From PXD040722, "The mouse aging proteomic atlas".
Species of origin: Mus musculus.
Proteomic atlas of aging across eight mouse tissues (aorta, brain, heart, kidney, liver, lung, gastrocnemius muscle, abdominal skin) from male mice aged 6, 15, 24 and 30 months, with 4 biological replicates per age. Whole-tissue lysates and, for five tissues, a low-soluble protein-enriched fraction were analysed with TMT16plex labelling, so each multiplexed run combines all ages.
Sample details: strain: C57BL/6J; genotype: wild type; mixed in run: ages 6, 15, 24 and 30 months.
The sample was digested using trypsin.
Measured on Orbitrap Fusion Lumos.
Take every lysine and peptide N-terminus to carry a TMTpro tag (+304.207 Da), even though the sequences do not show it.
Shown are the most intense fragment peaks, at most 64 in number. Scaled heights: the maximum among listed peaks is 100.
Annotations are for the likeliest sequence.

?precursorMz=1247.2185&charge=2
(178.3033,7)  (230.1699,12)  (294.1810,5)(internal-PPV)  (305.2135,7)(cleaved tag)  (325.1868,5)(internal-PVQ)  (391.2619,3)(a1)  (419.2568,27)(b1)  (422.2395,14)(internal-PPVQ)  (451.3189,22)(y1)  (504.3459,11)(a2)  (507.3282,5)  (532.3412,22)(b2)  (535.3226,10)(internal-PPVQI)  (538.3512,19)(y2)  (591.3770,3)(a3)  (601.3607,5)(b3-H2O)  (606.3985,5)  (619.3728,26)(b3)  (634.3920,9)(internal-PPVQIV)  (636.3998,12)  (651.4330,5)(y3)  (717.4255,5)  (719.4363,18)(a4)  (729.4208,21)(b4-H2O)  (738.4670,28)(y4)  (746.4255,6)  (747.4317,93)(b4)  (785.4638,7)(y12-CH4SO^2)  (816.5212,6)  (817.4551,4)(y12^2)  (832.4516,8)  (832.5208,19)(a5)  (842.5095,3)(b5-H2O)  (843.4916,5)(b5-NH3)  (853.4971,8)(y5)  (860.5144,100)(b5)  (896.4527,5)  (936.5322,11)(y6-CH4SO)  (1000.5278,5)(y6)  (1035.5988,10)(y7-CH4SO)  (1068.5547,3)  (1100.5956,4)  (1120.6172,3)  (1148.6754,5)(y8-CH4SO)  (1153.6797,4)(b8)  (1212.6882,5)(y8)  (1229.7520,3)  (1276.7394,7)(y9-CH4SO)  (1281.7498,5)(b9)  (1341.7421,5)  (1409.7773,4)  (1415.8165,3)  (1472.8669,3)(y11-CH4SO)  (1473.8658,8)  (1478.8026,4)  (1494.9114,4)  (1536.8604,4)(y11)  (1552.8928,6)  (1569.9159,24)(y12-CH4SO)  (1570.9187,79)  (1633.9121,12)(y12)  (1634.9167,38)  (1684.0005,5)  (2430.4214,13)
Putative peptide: NLSQLPPVQIVM(+15.99)DSLSK (99%)
Elemental formula: C98[13C]14H191N23[15N]4O33S
Calculated mass: 2492.4169 Da
Precursor error: +2.2 ppm
Matched intensity: 70%
Backbone bonds with an ion: 14 of 16
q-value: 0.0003
Source protein: Hydroxyacid-oxoacid transhydrogenase, mitochondrial (Adhfe1, Q8R0N6)
Position in protein: 81-97
Organism: Mus musculus
Order not fixed by the main ion series: P7-V8, I10-V11